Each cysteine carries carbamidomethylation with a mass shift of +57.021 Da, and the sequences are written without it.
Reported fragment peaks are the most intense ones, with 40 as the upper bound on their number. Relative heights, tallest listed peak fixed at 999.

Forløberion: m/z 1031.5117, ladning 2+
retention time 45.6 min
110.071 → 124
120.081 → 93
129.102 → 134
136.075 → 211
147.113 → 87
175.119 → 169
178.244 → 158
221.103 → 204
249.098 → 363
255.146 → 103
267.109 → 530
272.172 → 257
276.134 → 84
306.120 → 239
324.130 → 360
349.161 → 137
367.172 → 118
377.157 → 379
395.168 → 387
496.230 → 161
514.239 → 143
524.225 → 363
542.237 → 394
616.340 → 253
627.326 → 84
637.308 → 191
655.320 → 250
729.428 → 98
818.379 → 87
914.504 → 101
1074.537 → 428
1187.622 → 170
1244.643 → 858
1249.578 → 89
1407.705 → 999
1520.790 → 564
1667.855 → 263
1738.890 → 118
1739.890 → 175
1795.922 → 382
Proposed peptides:
1. EHGAFIYGICNAIGSSIPR [high]
PTMs: only the fixed ones; Calculated monoisotopic mass: 2061.0102 Da; Mass error: -0.7 ppm; Observed mass: 2061.009 Da; Stretches of unproven order: E1-H2, N11-A12, G14-I17
Fragment assignments: 175.119 is y1, 272.172 is y2, 616.340 is y6, 729.428 is y7, 914.504 is y9, 1074.537 is y10, 1187.622 is y11, 1244.643 is y12, 1407.705 is y13, 1520.790 is y14, 1667.855 is y15, 1738.890 is y16, 1795.922 is y17, 267.109 is b2, 324.130 is b3, 395.168 is b4, 542.237 is b5, 655.320 is b6, 818.379 is b7, 255.146 is y2-NH3, 249.098 is b2-H2O, 306.120 is b3-H2O, 377.157 is b4-H2O, 524.225 is b5-H2O, 637.308 is b6-H2O, 367.172 is a4, 514.239 is a5, 627.326 is a6, 276.134 is internal GAF, 110.071 is Imm-H, 120.081 is Imm-F, 136.075 is Imm-Y, 1739.890 is y16 iso1

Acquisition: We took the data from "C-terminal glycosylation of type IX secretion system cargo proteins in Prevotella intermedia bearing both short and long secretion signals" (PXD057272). This sample is of Prevotella intermedia ATCC 25611 = DSM 20706 origin. Peptides were generated by digestion with trypsin. Acquired on Orbitrap Fusion Lumos.